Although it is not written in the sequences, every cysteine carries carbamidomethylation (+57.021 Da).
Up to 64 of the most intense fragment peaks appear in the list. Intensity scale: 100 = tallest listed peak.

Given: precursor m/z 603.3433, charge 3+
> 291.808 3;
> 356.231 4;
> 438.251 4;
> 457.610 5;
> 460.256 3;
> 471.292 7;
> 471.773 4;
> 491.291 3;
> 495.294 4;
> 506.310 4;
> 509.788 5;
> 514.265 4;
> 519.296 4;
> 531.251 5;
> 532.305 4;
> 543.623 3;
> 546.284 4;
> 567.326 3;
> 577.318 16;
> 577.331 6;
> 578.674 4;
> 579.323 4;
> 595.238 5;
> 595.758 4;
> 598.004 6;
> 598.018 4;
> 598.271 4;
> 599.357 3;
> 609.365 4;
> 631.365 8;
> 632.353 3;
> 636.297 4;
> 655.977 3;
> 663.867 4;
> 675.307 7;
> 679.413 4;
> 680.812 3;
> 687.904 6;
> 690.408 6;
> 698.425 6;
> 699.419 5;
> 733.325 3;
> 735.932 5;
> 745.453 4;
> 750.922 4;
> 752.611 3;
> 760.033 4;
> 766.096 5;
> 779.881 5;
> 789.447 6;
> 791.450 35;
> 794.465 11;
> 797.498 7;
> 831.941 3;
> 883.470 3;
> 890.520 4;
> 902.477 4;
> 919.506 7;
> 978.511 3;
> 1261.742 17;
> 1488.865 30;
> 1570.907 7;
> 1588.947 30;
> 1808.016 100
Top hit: GYVNIKDKVTITELSK
Chance of being right: 99%
Precursor error: -0.6 ppm
Matched intensity: 53%
Bonds covered: 9 of 15
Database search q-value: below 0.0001
Observed mass: 1807.008 Da
Fragment assignments:
p	1808.016
y7	791.450
y13	1488.865
y11	1261.742
y5	577.318
y14²⁺	794.465
y11²⁺	631.365
y14-NH3	1570.907
int. KDKV	471.292
y12²⁺	687.904
y6	690.408
y13-H2O²⁺	735.932
y8	890.520
int. NIK	356.231
y12-NH3²⁺	679.413
y10²⁺	567.326

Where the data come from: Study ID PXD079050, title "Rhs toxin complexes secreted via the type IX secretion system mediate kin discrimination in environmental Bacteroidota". Biological source: Chryseobacterium nematophagum. The digestion used trypsin. For these measurements the instrument was timsTOF HT.